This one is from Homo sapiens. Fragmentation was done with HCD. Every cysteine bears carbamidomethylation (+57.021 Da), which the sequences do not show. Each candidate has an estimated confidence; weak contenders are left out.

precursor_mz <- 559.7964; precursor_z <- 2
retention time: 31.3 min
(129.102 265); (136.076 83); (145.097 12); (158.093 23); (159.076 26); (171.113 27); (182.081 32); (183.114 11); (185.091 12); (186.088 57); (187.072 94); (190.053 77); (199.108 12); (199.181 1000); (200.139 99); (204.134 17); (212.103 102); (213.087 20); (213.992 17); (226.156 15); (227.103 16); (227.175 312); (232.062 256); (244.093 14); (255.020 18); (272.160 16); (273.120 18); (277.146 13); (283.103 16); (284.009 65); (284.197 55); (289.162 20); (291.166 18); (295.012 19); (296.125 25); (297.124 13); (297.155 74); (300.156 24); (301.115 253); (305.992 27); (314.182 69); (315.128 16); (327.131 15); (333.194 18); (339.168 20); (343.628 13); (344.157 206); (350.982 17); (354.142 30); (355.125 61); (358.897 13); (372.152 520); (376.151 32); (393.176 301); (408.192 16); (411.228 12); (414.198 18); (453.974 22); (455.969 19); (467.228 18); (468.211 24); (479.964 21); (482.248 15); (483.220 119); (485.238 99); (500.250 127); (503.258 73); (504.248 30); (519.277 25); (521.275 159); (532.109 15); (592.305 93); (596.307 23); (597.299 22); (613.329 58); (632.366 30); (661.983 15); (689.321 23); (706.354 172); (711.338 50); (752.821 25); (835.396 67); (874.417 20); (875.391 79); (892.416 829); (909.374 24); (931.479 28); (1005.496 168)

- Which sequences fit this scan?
  ILGENAKPNY
Match confidence: 0.99

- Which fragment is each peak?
  immonium Y (136.076); int(NA-CO) (158.093); int(GE-CO) (159.076); int(LG) (171.113); y1+ (182.081); int(NA) (186.088); int(GE) (187.072); a2+ (199.181); int(AK) (200.139); int(PN) (212.103); int(KP) (226.156); b2+ (227.175); int(EN) (244.093); int(GEN-H2O) (283.103); b3+ (284.197); y2+ (296.125); int(LGE) (300.156); int(GEN) (301.115); int(NAK) (314.182); int(ENA) (315.128); int(GENA) (372.152); y3-NH3+ (376.151); y3+ (393.176); int(LGEN) (414.198); y9++ (503.258); y4-NH3+ (504.248); y4+ (521.275); y5+ (592.305); y6-NH3+ (689.321); y6+ (706.354); y7+ (835.396); y8-H2O+ (874.417); y8-NH3+ (875.391); y8+ (892.416); y9+ (1005.496)

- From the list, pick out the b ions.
  b2 and b3.